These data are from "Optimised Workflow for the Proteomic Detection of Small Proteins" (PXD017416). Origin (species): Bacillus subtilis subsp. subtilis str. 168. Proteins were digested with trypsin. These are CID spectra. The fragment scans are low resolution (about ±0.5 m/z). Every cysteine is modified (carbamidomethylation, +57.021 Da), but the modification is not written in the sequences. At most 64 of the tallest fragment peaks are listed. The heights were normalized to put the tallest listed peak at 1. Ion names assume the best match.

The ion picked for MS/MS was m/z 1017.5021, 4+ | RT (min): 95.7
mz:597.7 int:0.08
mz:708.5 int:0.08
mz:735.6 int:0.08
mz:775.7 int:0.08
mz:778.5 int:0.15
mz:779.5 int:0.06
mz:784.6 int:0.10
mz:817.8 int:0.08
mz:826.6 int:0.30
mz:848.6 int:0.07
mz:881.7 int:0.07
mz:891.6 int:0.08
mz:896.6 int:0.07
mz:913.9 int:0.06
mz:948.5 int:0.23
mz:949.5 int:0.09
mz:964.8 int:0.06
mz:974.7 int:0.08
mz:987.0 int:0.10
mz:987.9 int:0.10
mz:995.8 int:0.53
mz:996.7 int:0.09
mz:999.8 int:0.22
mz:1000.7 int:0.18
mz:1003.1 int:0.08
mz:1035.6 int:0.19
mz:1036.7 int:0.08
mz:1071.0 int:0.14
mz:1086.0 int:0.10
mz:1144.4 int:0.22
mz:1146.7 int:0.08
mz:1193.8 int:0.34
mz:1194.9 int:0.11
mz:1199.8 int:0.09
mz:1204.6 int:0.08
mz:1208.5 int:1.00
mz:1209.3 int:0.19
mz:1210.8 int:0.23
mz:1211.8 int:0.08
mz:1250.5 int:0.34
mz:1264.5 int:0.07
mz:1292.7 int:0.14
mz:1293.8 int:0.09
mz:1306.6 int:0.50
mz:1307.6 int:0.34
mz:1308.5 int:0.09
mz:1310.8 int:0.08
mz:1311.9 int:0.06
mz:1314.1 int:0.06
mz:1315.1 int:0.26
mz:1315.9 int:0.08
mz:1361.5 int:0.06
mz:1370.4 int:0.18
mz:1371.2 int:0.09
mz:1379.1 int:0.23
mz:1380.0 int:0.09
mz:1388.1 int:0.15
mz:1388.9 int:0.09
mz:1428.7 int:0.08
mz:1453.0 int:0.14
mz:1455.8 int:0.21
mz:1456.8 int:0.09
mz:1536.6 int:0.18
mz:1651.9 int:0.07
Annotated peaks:
y7	891.6
y8 +G	948.5
y9 +S	1035.6
y11 +EQ	1292.7
y12 +Y	1455.8
y14 +PV	1651.9
y14^2	826.6
y16^2 +FQ[Deamidated]	964.8
y21^2	1250.5
y24^2 +VQE	1428.7
b8	896.6
b9 +V	995.8
b11 +SE	1211.8
b12 +V	1310.8
b14^2 +QE	784.6
b19^2	1071.0
b20^2 +F	1144.4
b21^2 +Q[Deamidated]	1208.5
b23^2 +PV	1306.6
b25^2 +YE	1453.0
y23-H2O^2	1370.4
b21-H2O^2	1199.8
y6 or b7-NH3	778.5
b11-H2O or y20^2	1193.8
y8 13C	949.5
b9 13C	996.7
y9 13C	1036.7
b12 13C	1311.9
y12 13C	1456.8
Possible peptides:
  SLLRNPNTVSEVQELSESRFQ[Deamidated]PVYEQSGLSHDYEK | 65%
  SLLRNPNTVSEVQ[Deamidated]ELSESRFQPVYEQSGLSHDYEK | 10%
  something else | 25%